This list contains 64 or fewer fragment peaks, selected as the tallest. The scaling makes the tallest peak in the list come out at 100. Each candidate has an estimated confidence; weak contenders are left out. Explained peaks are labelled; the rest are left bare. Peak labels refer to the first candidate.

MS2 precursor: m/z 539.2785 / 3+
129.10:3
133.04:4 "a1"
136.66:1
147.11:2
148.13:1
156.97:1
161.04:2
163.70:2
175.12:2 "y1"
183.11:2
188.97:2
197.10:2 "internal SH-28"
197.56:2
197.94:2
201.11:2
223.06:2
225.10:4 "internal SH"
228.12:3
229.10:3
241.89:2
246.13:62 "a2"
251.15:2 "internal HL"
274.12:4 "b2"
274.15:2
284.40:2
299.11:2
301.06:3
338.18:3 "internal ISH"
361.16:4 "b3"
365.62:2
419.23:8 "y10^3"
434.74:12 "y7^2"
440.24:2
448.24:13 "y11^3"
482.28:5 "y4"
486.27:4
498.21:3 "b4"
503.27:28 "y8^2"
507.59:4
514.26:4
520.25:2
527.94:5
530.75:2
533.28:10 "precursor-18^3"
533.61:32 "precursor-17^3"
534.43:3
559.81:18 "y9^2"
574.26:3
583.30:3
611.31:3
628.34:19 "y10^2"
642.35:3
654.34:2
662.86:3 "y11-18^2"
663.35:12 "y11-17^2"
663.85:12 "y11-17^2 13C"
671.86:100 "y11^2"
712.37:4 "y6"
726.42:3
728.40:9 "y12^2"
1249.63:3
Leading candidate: C(+57.02)ISHLHRTELHGR, probability 0.99
Calculated monoisotopic mass: 1614.8161 Da | Precursor mass error: -1.5 ppm | Explained intensity: 81% | Protein: Scaffold attachment factor B2 (SAFB2, Q14151) | Measured neutral mass: 1614.814 Da

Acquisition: Taxonomy: Homo sapiens. Sample conditions: strain: U2OS; treatment: untreated; time: 0 h; extract: His10-SUMO-2 conjugate purification (denaturing). The protease used was trypsin. Fragmentation type: HCD.